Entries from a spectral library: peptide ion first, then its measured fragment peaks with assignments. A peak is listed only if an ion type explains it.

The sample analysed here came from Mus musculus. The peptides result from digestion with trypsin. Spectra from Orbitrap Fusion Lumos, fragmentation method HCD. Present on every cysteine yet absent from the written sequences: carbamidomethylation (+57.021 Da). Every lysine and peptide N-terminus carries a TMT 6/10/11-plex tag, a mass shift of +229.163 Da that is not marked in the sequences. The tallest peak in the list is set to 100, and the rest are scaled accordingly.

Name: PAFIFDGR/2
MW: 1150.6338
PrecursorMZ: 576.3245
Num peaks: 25
120.08 11 F immonium
158.09 9 y1-NH3
175.12 11 y1
215.11 9 y2-NH3
230.17 42 whole tag
232.14 100 y2
233.16 3 int FI-CO
261.16 2 int FI
263.10 1 int FD
330.14 4 y3-NH3
347.17 3 y3
370.27 7 a2
398.26 18 b2
477.21 3 y4-NH3
494.24 3 y4
517.33 9 a3
545.33 41 b3
607.32 4 y5
630.42 7 a4
658.41 28 b4
754.39 6 y6
777.49 2 a5
805.48 9 b5
825.43 7 y7
920.51 38 b6
P(correct): 99%